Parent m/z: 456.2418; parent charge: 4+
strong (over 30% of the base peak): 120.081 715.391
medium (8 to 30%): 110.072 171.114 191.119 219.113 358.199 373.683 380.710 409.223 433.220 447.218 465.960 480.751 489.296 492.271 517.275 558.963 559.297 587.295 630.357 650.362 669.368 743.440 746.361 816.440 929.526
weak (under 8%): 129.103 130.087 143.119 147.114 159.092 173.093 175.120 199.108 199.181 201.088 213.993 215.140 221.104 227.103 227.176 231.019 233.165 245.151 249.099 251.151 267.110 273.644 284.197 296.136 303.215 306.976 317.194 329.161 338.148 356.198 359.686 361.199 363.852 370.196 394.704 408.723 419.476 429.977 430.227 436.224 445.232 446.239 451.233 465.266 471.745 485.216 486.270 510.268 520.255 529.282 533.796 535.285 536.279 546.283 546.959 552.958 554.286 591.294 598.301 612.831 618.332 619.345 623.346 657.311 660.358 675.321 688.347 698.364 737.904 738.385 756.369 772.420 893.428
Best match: FAEHLSAHITPEWRK (99%)
PTMs: none; Cleavages seen: 13 of 14; Protein: Solute carrier family 53 member 1 (XPR1, Q9UBH6); Position in protein: 3-17; Protein's organism: Homo sapiens; Residues the ladder does not order: S6-A7
Labelled peaks:
| m/z | ion |
|---|---|
| 110.07 | imm. H |
| 120.08 | imm. F |
| 129.10 | y1-H2O |
| 130.09 | y1-NH3 |
| 147.11 | y1 |
| 159.09 | imm. W |
| 171.11 | int TP-CO |
| 173.09 | int AE-CO |
| 191.12 | a2 |
| 199.11 | int TP |
| 201.09 | int AE |
| 215.14 | int IT |
| 219.11 | b2 |
| 227.10 | int PE |
| 245.15 | y3^2 |
| 249.10 | int EH-H2O |
| 251.15 | int HL |
| 267.11 | int EH |
| 296.14 | int SAH |
| 303.22 | y2 |
| 338.15 | int AEH |
| 356.20 | y8^3 |
| 358.20 | y5^2 |
| 408.72 | y6^2 |
| 409.22 | int HLSA |
| 419.48 | y14^4 |
| 447.22 | b8^2 |
| 451.23 | int AEHL |
| 465.27 | y7^2 |
| 485.22 | b4 |
| 489.30 | y3 |
| 492.27 | y12^3 |
| 533.80 | y8^2 |
| 535.29 | y13^3 |
| 554.29 | b10^2 |
| 558.96 | y14^3 |
| 559.30 | y14^3+i |
| 598.30 | b5 |
| 612.83 | y10^2 |
| 618.33 | y4 |
| 669.37 | y11^2 |
| 698.36 | y5-NH3 |
| 715.39 | y5 |
| 737.90 | y12^2 |
| 756.37 | b7 |
| 816.44 | y6 |
| 893.43 | b8 |
| 929.53 | y7 |

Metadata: Species sampled: Homo sapiens. The proteins underwent trypsin digestion. Peptide fragmentation: HCD.